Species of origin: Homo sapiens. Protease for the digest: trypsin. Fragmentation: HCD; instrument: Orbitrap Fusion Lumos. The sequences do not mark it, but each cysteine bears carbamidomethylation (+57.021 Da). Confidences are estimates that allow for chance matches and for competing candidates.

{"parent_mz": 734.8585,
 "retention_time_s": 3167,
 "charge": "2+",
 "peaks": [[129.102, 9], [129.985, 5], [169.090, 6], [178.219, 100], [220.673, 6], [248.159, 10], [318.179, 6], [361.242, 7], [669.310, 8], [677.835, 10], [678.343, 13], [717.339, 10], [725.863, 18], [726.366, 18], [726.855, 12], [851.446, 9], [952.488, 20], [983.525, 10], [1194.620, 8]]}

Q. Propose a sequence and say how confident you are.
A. NCK[GG]TDFEVLTK, probability 0.99

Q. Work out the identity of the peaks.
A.
| m/z | ion |
|---|---|
| 129.102 | y1-H2O |
| 248.159 | y2 |
| 361.242 | y3 |
| 677.835 | y10++ |
| 678.343 | y10++ M+1 |
| 851.446 | y7 |
| 952.488 | y8 |
| 1194.620 | y9 |

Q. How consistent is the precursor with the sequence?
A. The theoretical value, m/z 734.8587, yields a relative error of -0.2 ppm.

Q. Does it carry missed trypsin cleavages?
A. No missed cleavages.

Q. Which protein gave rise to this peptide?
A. Dual specificity mitogen-activated protein kinase kinase 7 (MAP2K7, O14733), residues 324 to 334.

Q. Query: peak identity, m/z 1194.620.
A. What appears at m/z 1194.620 is y9, namely the last 9 residues (KTDFEVLTK), charge 1+.